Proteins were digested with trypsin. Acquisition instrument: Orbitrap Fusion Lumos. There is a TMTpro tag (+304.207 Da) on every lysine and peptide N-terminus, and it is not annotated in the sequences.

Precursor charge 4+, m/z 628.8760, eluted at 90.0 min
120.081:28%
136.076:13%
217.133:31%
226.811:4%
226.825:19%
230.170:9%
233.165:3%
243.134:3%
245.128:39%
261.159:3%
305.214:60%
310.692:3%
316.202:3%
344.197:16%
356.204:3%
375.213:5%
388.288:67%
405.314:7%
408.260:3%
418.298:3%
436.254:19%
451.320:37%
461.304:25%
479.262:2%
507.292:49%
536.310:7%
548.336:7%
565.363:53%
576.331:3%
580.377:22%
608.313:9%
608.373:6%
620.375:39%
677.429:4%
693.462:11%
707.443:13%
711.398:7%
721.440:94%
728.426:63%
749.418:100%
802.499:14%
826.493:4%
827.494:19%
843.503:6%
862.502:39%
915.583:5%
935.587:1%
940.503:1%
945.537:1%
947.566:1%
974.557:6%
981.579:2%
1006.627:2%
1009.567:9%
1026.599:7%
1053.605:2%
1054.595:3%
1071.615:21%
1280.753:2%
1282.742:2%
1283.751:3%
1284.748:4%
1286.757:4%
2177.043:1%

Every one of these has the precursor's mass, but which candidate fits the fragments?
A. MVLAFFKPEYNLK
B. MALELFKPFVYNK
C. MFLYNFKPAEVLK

The answer is B.

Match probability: 0.99
Matched peaks: y1 (451.320), y2 (565.363), y3 (728.426), y4 (827.494), y5 (974.557), y6 (1071.615), y6++ (536.310), b1 (436.254), b2 (507.292), b3 (620.375), b4 (749.418), b5 (862.502), b6 (1009.567), b7++ (721.440), b9++ (843.503), y2-NH3 (548.336), y3-NH3 (711.398), y3-NH3++ (356.204), y6-NH3 (1054.595), a1 (408.260), a6 (981.579), internal PF-CO (217.133), internal LF-CO (233.165), internal LE (243.134), internal PF (245.128), internal LF (261.159), internal PFV (344.197), internal FK (580.377), internal FKP (677.429), internal LFK (693.462), F immonium (120.081), Y immonium (136.076), tag ion (305.214)